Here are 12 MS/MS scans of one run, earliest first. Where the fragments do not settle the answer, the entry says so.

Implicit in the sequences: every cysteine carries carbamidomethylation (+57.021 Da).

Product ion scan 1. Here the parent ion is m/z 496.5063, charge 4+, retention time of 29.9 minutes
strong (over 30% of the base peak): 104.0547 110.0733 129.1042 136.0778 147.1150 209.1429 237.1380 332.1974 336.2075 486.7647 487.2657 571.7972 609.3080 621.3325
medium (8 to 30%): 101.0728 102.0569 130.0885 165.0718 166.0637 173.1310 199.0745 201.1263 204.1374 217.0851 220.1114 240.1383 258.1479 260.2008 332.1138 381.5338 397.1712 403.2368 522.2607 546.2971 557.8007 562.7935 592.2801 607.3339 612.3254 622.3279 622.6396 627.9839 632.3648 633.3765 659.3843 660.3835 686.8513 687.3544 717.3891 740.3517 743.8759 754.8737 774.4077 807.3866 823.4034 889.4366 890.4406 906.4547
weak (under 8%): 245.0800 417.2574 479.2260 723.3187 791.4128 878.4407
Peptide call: VHVHTERPGEVMNYGQK selected as M+2 [almost certain]
Marked peaks: y(1) +K = 147.1150; y(3) +GQ = 332.1974; y(5) +NY = 609.3080; y(6) +M = 740.3517; y(13)++ = 754.8737; y(14)++ +H = 823.4034; y(16)+++ +HV = 627.9839; b(2) +VH = 237.1380; b(3) +V = 336.2075; b(10)++ = 571.7972; b(10)+++ = 381.5338; b(11)++ +V = 621.3325; b(12)++ +M = 686.8513; b(13)++ +N = 743.8759; y(1)-H2O = 129.1042; y(1)-NH3 = 130.0885; y(2)-NH3 = 258.1479; y(5)-NH3 = 592.2801; y(6)-NH3 = 723.3187; b(10)-H2O++ = 562.7935; b(11)-H2O++ = 612.3254; a(2) = 209.1429; imm Q = 101.0728; imm E = 102.0569; imm M = 104.0547; imm H = 110.0733; imm Y = 136.0778; b(12)++ 13C = 687.3544

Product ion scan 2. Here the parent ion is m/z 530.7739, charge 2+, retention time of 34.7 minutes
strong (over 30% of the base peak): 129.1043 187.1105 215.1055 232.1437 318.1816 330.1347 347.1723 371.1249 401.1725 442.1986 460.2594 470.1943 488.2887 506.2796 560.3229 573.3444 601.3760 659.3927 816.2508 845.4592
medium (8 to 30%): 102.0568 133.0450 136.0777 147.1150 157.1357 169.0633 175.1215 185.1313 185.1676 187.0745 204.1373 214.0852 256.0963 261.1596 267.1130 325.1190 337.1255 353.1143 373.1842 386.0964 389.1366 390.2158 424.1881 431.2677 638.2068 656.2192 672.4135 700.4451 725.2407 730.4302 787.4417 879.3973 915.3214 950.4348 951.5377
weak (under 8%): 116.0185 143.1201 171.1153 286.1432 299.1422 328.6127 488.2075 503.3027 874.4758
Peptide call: EGSDVIIN[Deamidated]GR [almost certain]
Marked peaks: y(1) +R = 175.1215; y(2) +G = 232.1437; y(3) +N[Deamidated] = 347.1723; y(4) +I = 460.2594; y(5) +I = 573.3444; y(6) +V = 672.4135; y(7) +D = 787.4417; y(8) +S = 874.4758; b(2) +EG = 187.0745; b(4) +SD = 389.1366; b(5) +V = 488.2075; b(2)-H2O = 169.0633; b(3)-H2O = 256.0963; b(4)-H2O = 371.1249; b(5)-H2O = 470.1943; a(1) = 102.0568; internal IN[Deamidated]G = 286.1432

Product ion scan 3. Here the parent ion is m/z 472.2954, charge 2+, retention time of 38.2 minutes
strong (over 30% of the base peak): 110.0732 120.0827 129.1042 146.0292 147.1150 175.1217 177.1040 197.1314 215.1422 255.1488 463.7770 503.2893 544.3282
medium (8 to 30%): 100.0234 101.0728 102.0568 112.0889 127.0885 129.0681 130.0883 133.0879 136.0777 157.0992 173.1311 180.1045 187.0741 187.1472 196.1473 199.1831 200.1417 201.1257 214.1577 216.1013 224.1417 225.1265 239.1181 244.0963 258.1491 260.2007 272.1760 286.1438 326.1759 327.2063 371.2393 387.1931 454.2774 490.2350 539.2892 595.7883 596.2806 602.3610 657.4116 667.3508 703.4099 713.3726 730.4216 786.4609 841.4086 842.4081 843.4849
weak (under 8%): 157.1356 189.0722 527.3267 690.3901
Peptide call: unknown

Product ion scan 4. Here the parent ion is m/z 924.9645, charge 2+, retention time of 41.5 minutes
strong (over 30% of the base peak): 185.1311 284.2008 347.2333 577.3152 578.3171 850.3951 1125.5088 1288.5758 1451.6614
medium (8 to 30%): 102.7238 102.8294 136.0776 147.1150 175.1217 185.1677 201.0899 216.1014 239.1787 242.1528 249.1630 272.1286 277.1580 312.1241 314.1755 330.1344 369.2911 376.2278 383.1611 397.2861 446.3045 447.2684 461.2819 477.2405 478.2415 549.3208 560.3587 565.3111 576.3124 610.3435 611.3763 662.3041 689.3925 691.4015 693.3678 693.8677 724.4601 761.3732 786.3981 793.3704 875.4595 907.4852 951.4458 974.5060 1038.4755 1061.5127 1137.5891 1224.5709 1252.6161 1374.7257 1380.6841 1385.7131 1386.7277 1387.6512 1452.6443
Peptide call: IAVIYYSSTGGNTQM[Oxidation]AR selected as M+1 [almost certain]
Marked peaks: y(1) +R = 175.1217; y(7) = 793.3704; y(8) +G = 850.3951; y(9) +T = 951.4458; y(10) +S = 1038.4755; y(11) +S = 1125.5088; y(12) +Y = 1288.5758; b(2) +IA = 185.1311; b(3) +V = 284.2008; b(4) +I = 397.2861; y(8)-CH4SO = 786.3981; y(11)-CH4SO = 1061.5127; y(12)-CH4SO = 1224.5709; y(13)-CH4SO = 1387.6512; a(4) = 369.2911; internal TGG = 216.1014; internal VIY = 376.2278; internal AVIY = 447.2684; imm Y = 136.0776

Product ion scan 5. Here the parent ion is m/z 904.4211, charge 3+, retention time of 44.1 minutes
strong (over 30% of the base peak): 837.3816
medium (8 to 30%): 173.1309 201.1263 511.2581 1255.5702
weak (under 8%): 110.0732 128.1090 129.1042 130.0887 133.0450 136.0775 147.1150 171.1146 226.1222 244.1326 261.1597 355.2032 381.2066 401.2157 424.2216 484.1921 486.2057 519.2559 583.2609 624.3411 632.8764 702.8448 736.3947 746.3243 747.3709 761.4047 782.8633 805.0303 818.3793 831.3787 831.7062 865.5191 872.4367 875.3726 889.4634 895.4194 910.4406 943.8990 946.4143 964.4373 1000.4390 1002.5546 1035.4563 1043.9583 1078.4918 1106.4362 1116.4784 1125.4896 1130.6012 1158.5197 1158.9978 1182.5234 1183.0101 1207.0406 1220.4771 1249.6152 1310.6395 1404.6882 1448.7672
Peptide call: VTPPCEVYEACGGCQLQHLSYNK selected as M+1 [almost certain]
Marked peaks: y(1) +K = 147.1150; y(2) +N = 261.1597; y(3) +Y = 424.2216; y(4) +S = 511.2581; y(5) +L = 624.3411; y(6) +H = 761.4047; y(6)++ = 381.2066; y(7) +Q = 889.4634; y(8) +L = 1002.5546; y(9) +Q = 1130.6012; y(12) +GGC = 1404.6882; y(12)++ = 702.8448; y(13)++ +C = 782.8633; y(14)++ +A = 818.3793; y(16)++ +YE = 964.4373; y(18)++ +EV = 1078.4918; y(19)++ +C = 1158.5197; y(20)++ +P = 1207.0406; y(20)+++ = 805.0303; y(21)++ +P = 1255.5702; y(21)+++ = 837.3816; b(2) +VT = 201.1263; b(18)++ = 1043.9583; y(1)-H2O = 129.1042; y(1)-NH3 = 130.0887; y(2)-NH3 = 244.1326; y(7)-NH3 = 872.4367; a(2) = 173.1309; internal PPCE = 484.1921; internal PCEV = 486.2057; internal PPCEV = 583.2609; internal PPCEVY = 746.3243; imm H = 110.0732; imm C(cam) = 133.0450; imm Y = 136.0775

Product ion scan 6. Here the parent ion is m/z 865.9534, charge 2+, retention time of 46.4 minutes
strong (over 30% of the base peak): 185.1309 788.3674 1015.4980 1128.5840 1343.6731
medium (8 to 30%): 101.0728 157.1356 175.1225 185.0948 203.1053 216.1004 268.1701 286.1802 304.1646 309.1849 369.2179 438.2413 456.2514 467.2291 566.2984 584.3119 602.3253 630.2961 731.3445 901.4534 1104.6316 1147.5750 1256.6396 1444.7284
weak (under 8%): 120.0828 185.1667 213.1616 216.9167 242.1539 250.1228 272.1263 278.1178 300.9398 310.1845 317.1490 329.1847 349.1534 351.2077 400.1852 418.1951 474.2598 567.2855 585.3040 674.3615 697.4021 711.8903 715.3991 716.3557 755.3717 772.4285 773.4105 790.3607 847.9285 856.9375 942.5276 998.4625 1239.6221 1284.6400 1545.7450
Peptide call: LATTSQINIGTYYER selected as M+1 [almost certain]
Marked peaks: y(1) +R = 175.1225; y(2) +E = 304.1646; y(3) +Y = 467.2291; y(4) +Y = 630.2961; y(5) +T = 731.3445; y(6) +G = 788.3674; y(7) +I = 901.4534; y(8) +N = 1015.4980; y(9) +I = 1128.5840; y(10) +Q = 1256.6396; y(11) +S = 1343.6731; y(12) +T = 1444.7284; b(2) +LA = 185.1309; b(3) +T = 286.1802; b(5) +TS = 474.2598; b(6) +Q = 602.3253; b(7) +I = 715.3991; b(9) +NI = 942.5276; y(8)-NH3 = 998.4625; y(10)-NH3 = 1239.6221; b(3)-H2O = 268.1701; b(4)-H2O = 369.2179; b(5)-H2O = 456.2514; b(6)-H2O = 584.3119; b(7)-H2O = 697.4021; a(2) = 157.1356; p-NH3++ = 856.9375; internal TT-H2O = 185.0948; internal TT = 203.1053; internal SQ = 216.1004; internal QI = 242.1539; internal TSQ = 317.1490; internal SQI = 329.1847; internal TTSQ = 418.1951; imm Q = 101.0728

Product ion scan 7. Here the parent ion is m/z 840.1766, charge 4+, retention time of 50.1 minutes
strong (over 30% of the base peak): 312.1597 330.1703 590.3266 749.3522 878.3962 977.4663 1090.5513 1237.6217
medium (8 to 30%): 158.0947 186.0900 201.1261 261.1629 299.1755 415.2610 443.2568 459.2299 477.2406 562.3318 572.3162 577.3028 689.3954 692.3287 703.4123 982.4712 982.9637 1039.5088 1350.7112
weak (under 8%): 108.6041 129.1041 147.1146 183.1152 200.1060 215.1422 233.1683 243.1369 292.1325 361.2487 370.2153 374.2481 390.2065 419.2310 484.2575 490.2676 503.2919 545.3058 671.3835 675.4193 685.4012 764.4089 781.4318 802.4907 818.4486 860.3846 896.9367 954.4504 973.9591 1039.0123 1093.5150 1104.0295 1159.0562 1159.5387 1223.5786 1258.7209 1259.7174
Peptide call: NAIANPSLIQQEIGN[Deamidated]GNEIGNHSWNHADLTK selected as M+1 [highly likely]
Marked peaks: y(1) +K = 147.1146; y(3) +LT = 361.2487; y(16)++ = 896.9367; y(17)++ +N[Deamidated] = 954.4504; y(18)++ +G = 982.9637; y(19)++ +I = 1039.5088; y(20)++ +E = 1104.0295; b(2) +NA = 186.0900; b(3) +I = 299.1755; b(4) +A = 370.2153; b(5) +N = 484.2575; b(8) +PSL = 781.4318; y(1)-H2O = 129.1041; y(18)-H2O++ = 973.9591; y(21)-H2O++ = 1159.0562; y(21)-NH3++ = 1159.5387; y(22)-NH3++ = 1223.5786; b(8)-NH3 = 764.4089; a(2) = 158.0947

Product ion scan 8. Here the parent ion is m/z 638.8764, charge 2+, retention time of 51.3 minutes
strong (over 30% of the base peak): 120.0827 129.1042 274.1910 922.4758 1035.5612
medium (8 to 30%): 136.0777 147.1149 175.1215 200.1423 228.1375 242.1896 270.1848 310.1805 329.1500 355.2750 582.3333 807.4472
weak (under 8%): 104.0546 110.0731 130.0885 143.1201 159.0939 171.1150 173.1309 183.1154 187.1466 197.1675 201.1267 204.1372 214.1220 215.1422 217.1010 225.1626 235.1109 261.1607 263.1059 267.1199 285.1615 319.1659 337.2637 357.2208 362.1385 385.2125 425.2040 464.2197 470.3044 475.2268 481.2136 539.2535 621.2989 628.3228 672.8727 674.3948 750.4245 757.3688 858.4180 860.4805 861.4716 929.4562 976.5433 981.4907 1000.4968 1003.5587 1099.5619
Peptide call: LKLN[Deamidated]GLFTDVR [almost certain]
Marked peaks: y(1) +R = 175.1215; y(2) +V = 274.1910; y(6) = 750.4245; y(7) +G = 807.4472; y(8) +N[Deamidated] = 922.4758; y(9) +L = 1035.5612; y(10)++ +K = 582.3333; b(2) +LK = 242.1896; b(3) +L = 355.2750; b(4) +N[Deamidated] = 470.3044; b(9) = 1003.5587; b(2)-NH3 = 225.1626; b(3)-H2O = 337.2637; internal GL-CO = 143.1201; internal GL = 171.1150; internal KLN[Deamidated] = 357.2208; imm F = 120.0827

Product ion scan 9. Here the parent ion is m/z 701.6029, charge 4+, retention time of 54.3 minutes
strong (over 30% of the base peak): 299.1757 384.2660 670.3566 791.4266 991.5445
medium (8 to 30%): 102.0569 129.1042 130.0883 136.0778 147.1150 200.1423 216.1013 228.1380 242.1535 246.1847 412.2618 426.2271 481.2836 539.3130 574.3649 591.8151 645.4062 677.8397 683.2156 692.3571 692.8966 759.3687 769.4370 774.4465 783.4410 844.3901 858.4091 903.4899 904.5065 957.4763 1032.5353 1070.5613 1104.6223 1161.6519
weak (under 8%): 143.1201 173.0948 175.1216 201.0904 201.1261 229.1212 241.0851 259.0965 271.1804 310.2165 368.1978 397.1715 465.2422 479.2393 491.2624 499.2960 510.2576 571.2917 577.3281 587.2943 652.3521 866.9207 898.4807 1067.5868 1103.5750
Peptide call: VCHLYGNLLNTYGDN[Deamidated]GNLLMLNHR selected as M+1 [highly likely]
Marked peaks: y(1) +R = 175.1216; y(3) +NH = 426.2271; y(4) +L = 539.3130; y(5) +M = 670.3566; y(6) +L = 783.4410; y(9) +GNL = 1067.5868; y(10)++ +N[Deamidated] = 591.8151; y(12)++ +GD = 677.8397; y(13)++ +Y = 759.3687; y(15)++ +NT = 866.9207; b(3) +VCH = 397.1715; b(4) +L = 510.2576; b(7) +YGN = 844.3901; b(8) +L = 957.4763; b(8)++ = 479.2393; b(9) +L = 1070.5613; y(15)-NH3++ = 858.4091; imm Y = 136.0778

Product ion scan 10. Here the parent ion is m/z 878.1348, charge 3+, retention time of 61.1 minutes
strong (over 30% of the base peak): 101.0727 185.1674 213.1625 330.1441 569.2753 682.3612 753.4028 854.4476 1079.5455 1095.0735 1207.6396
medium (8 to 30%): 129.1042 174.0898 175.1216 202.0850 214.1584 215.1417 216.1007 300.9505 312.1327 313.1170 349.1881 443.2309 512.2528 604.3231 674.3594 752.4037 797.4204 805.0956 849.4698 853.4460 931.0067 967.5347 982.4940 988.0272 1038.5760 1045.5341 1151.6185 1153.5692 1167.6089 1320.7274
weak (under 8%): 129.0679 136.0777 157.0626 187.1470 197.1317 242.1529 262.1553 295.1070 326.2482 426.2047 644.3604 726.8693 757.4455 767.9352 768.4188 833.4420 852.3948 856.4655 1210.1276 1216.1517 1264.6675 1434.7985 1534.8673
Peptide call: NSQIVDNYYTLIKPETPFFWR selected as M+1 [highly likely]
Marked peaks: y(1) +R = 175.1216; y(5) = 752.4037; y(6) +T = 853.4460; y(7) +E = 982.4940; y(8) +P = 1079.5455; y(9) +K = 1207.6396; y(9)++ = 604.3231; y(10) +I = 1320.7274; y(12) +TL = 1534.8673; y(12)++ = 767.9352; y(13)++ +Y = 849.4698; y(14)++ +Y = 931.0067; y(15)++ +N = 988.0272; y(16)++ +D = 1045.5341; y(17)++ +V = 1095.0735; y(18)++ +I = 1151.6185; b(2) +NS = 202.0850; b(3) +Q = 330.1441; b(4) +I = 443.2309; b(3)-H2O = 312.1327; b(3)-NH3 = 313.1170; b(4)-NH3 = 426.2047; a(2) = 174.0898; internal IV-CO = 185.1674; internal TL-CO = 187.1470; internal TL-H2O = 197.1317; internal IV = 213.1625; internal QI-CO = 214.1584; internal TL = 215.1417; internal SQ = 216.1007; internal QI = 242.1529; imm Q = 101.0727; imm Y = 136.0777; y(5) 13C = 753.4028; y(6) 13C = 854.4476

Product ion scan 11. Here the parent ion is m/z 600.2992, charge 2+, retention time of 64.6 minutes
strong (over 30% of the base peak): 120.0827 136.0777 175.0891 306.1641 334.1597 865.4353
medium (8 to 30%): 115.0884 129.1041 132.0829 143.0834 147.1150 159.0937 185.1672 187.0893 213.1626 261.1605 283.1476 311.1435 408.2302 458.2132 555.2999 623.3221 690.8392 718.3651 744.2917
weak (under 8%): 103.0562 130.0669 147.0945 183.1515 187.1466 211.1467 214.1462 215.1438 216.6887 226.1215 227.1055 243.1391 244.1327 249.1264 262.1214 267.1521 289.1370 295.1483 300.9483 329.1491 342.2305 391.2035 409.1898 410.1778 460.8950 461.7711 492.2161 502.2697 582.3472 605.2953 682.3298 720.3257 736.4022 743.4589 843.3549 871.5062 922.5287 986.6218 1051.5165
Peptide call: FWFYFFNK selected as M+1 [almost certain]
Marked peaks: y(1) +K = 147.1150; y(2) +N = 261.1605; y(3) +F = 408.2302; y(4) +F = 555.2999; y(5) +Y = 718.3651; y(6) +F = 865.4353; y(7) +W = 1051.5165; b(2) +FW = 334.1597; y(1)-H2O = 129.1041; y(2)-NH3 = 244.1327; y(3)-NH3 = 391.2035; a(2) = 306.1641; internal FN = 262.1214; internal FF-CO = 267.1521; internal FY-CO = 283.1476; internal FF = 295.1483; internal FY = 311.1435; internal FFN = 409.1898; internal FYF = 458.2132; imm F = 120.0827; imm Y = 136.0777; imm W = 159.0937

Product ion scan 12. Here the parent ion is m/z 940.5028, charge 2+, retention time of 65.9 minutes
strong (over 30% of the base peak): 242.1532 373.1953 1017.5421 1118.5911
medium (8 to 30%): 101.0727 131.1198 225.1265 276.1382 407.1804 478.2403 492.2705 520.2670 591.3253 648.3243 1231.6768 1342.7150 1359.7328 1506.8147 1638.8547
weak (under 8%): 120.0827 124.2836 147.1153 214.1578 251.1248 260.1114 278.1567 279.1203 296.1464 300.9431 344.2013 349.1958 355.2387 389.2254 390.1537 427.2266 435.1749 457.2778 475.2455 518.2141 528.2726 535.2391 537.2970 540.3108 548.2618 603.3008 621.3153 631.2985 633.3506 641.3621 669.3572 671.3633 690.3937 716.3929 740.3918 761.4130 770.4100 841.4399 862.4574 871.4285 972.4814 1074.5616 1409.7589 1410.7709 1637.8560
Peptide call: LQMFQITPTEVIEAMK selected as M+1 [almost certain]
Marked peaks: y(1) +K = 147.1153; y(2) +M = 278.1567; y(3) +A = 349.1958; y(4) +E = 478.2403; y(5) +I = 591.3253; y(6) +V = 690.3937; y(9) +PTE = 1017.5421; y(10) +T = 1118.5911; y(11) +I = 1231.6768; y(12) +Q = 1359.7328; y(13) +F = 1506.8147; y(14) +M = 1637.8560; b(2) +LQ = 242.1532; b(3) +M = 373.1953; b(4) +F = 520.2670; b(5) +Q = 648.3243; b(6) +I = 761.4130; b(7) +T = 862.4574; y(12)-NH3 = 1342.7150; y(12)-H2O++ = 671.3633; b(2)-NH3 = 225.1265; b(5)-NH3 = 631.2985; a(2) = 214.1578; a(4) = 492.2705; internal MF-CO = 251.1248; internal QM = 260.1114; internal FQ = 276.1382; internal MF = 279.1203; internal FQI = 389.2254; internal QMF = 407.1804; internal PTEV = 427.2266; internal QMFQ = 535.2391; internal PTEVI = 540.3108; internal PTEVIE = 669.3572; imm Q = 101.0727; imm F = 120.0827; y(14) 13C = 1638.8547

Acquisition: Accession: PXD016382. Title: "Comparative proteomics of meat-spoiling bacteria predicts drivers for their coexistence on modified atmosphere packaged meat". Cleavage enzyme: trypsin. Setup: Q Exactive HF-X, HCD.